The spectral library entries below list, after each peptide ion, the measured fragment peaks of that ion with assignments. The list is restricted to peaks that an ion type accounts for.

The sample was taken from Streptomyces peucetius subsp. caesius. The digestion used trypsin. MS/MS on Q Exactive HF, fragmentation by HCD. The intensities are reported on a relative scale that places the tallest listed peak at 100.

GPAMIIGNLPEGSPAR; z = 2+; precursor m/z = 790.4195
127.087	12	a2
155.082	22	b2
169.097	13	internal PA
175.119	33	y1
217.135	13	internal MI-CO
226.119	58	b3
245.130	11	internal MI
329.163	18	a4
357.157	23	b4
442.249	28	a5
470.243	25	b5
487.265	11	y5
713.357	65	y7
826.444	17	y8
940.480	18	y9
980.481	17	y10-NH3
997.506	100	y10
1110.591	90	y11
1223.670	31	y12
Conf.: very high

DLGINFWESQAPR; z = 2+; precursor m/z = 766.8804
120.081	17	imm F
143.118	36	internal LG-CO
159.092	10	imm W
169.098	14	internal AP
171.113	13	internal LG
175.119	24	y1
201.124	82	a2
229.118	71	b2
234.124	14	internal NF-CO
255.146	13	y2-NH3
262.120	8	internal NF
272.172	35	y2
285.157	19	internal GIN
286.140	100	b3
343.206	16	y3
471.268	9	y4
558.301	53	y5
687.341	67	y6
873.424	96	y7
1020.491	47	y8
1117.499	14	y9-NH3
1134.534	94	y9
1304.628	14	y11
Conf.: very high

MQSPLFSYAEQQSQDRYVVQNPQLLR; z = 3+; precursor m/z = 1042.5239
216.098	8	internal QS
243.081	27	b2-NH3
260.106	81	b2
280.165	29	internal SPL-H2O
298.177	25	internal SPL
330.111	13	b3-NH3
347.139	48	b3
358.213	17	internal PLF
445.244	15	internal SPLF
626.399	18	y5
693.406	27	y11^2
740.439	10	y6
858.457	14	y14^2
868.495	12	y7
922.490	10	y15^2
967.557	13	y8
978.008	11	y16-NH3^2
986.528	20	y16^2
1051.030	15	y17^2
1051.539	26	y17^2+i
1086.564	45	y18^2
1168.096	43	y19^2
1211.616	100	y20^2
1229.694	8	y10
1285.134	71	y21^2
1341.682	19	y22^2
1381.713	9	y23-NH3^2
1385.794	11	y11
1390.205	68	y23^2
1425.204	12	y24-NH3^2
1433.717	69	y24^2
Conf.: very high